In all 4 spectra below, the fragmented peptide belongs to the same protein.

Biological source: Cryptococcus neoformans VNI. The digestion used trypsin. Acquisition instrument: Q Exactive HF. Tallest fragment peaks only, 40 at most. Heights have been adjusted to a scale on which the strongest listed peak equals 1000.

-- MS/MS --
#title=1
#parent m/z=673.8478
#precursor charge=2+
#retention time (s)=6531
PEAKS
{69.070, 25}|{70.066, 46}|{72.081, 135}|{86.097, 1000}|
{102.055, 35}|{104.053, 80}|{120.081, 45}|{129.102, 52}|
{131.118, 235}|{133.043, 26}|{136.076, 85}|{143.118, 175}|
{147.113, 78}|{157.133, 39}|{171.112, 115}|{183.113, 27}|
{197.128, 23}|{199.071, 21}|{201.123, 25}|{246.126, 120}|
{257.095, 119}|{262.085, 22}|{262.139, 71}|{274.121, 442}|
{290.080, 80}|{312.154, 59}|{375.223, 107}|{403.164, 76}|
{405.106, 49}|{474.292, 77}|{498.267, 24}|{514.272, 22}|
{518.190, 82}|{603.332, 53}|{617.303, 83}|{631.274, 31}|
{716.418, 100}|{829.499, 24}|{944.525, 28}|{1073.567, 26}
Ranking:
  IC(cam)EDILEVLDK: firm, 99%
Peaks accounted for: 147.113 (y_1), 262.139 (y_2), 375.223 (y_3), 474.292 (y_4), 603.332 (y_5), 716.418 (y_6), 829.499 (y_7), 944.525 (y_8), 1073.567 (y_9), 617.303 (y_10^2+), 274.121 (b_2), 403.164 (b_3), 518.190 (b_4), 631.274 (b_5), 129.102 (y_1-H2O), 246.126 (a_2), 262.085 (internal-C(cam)E-CO), 290.080 (internal-C(cam)E), 405.106 (internal-C(cam)ED), 72.081 (V immonium), 86.097 (L/I immonium), 102.055 (E immonium), 133.043 (C(cam) immonium)

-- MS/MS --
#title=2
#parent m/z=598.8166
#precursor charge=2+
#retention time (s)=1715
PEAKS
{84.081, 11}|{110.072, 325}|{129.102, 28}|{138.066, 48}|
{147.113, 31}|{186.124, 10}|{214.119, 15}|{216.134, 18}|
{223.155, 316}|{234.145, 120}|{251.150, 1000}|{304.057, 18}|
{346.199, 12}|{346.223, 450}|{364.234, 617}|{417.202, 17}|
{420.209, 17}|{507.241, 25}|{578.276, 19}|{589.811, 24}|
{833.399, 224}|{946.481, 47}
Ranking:
  HLIPSAASGESK: firm, 99%
Peaks accounted for: 147.113 (y_1), 234.145 (y_2), 420.209 (y_4), 507.241 (y_5), 578.276 (y_6), 833.399 (y_9), 417.202 (y_9^2+), 946.481 (y_10), 251.150 (b_2), 364.234 (b_3), 129.102 (y_1-H2O), 216.134 (y_2-H2O), 346.223 (b_3-H2O), 223.155 (a_2), 589.811 (p-H2O^2+), 84.081 (K-NH3 immonium), 110.072 (H immonium)

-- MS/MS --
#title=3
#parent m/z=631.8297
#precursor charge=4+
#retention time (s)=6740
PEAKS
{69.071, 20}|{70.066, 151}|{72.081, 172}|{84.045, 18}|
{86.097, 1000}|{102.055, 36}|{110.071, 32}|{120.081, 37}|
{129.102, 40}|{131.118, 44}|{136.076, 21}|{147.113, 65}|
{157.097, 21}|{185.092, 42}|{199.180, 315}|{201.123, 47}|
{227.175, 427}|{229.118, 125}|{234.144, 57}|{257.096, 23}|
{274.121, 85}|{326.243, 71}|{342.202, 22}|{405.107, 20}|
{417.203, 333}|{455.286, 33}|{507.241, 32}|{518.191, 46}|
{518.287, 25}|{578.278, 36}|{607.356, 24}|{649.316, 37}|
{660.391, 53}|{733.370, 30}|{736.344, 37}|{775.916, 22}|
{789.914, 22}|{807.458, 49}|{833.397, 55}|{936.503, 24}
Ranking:
  IC(cam)EDILEVLDKHLIPSAASGESK: firm, 99%
Peaks accounted for: 147.113 (y_1), 234.144 (y_2), 507.241 (y_5), 578.278 (y_6), 649.316 (y_7), 736.344 (y_8), 833.397 (y_9), 417.203 (y_9^2+), 518.287 (y_15^3+), 274.121 (b_2), 518.191 (b_4), 733.370 (b_12^2+), 789.914 (b_13^2+), 129.102 (y_1-H2O), 157.097 (internal-PS-CO), 185.092 (internal-PS), 201.123 (internal-DI-CO), 229.118 (internal-DI), 342.202 (internal-DIL), 405.107 (internal-C(cam)ED), 70.066 (P immonium), 72.081 (V immonium), 84.045 (E-H2O immonium), 86.097 (L/I immonium), 102.055 (E immonium), 110.071 (H immonium)
Further peaks fit a co-eluting peptide: LLVEFGTEILK (2+), giving 227.175 (b_2), 326.243 (b_3), 455.286 (b_4), 660.391 (y_6), 807.458 (y_7), 936.503 (y_8)

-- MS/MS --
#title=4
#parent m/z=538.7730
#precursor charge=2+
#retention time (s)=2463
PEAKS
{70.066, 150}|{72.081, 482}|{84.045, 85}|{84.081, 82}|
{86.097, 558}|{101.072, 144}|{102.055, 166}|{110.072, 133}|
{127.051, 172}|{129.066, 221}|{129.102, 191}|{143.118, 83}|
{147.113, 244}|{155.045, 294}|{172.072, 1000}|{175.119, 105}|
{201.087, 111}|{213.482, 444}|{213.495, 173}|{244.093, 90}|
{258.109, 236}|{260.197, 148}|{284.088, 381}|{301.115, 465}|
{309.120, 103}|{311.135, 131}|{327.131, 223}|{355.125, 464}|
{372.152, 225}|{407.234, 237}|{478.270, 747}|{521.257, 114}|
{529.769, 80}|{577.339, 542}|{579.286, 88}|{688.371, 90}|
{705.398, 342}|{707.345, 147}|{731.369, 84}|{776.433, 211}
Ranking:
  GNEAQVAM(ox)IK: firm, 99%
Peaks accounted for: 147.113 (y_1), 260.197 (y_2), 407.234 (y_3), 478.270 (y_4), 577.339 (y_5), 705.398 (y_6), 776.433 (y_7), 172.072 (b_2), 301.115 (b_3), 372.152 (b_4), 129.102 (y_1-H2O), 688.371 (y_6-NH3), 155.045 (b_2-NH3), 284.088 (b_3-NH3), 355.125 (b_4-NH3), 529.769 (p-H2O^2+), 201.087 (internal-EA), 244.093 (internal-NE), 72.081 (V immonium), 84.045 (E-H2O immonium), 84.081 (K-NH3 immonium), 86.097 (L/I immonium), 101.072 (Q immonium), 102.055 (E immonium)

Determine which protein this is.
Protein BMH2 (CNAG_05235, J9VS17).

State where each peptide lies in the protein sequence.
GNEAQVAMIK (74-83), ICEDILEVLDK (96-106), ICEDILEVLDKHLIPSAASGESK (96-118), HLIPSAASGESK (107-118).

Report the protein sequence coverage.
In residues: 33 of 256, or 13%.